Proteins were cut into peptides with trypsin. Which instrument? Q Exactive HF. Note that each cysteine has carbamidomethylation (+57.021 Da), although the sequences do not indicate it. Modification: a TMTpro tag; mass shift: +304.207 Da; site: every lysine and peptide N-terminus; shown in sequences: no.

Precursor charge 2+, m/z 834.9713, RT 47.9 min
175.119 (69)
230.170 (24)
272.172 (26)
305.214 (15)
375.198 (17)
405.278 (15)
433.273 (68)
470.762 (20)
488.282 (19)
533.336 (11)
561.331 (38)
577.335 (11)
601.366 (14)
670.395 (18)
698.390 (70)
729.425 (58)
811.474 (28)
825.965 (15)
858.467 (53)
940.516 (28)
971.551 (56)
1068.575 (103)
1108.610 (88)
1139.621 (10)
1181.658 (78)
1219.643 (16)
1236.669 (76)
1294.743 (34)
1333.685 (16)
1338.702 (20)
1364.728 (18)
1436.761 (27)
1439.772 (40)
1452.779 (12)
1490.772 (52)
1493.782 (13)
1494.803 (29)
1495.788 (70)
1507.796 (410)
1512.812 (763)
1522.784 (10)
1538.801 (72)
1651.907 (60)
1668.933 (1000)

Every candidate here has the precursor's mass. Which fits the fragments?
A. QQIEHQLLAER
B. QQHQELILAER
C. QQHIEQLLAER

Choose C, QQHIEQLLAER.

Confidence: 99%
Peak assignments:
175.119	y1
375.198	y3
488.282	y4
601.366	y5
729.425	y6
858.467	y7
971.551	y8
1108.610	y9
1236.669	y10
433.273	b1
561.331	b2
698.390	b3
811.474	b4
940.516	b5
470.762	b5(2+)
1068.575	b6
1181.658	b7
1294.743	b8
1219.643	y10-NH3
405.278	a1
533.336	a2
670.395	a3
825.965	parent-H2O(2+)
1668.933	parent
305.214	intact tag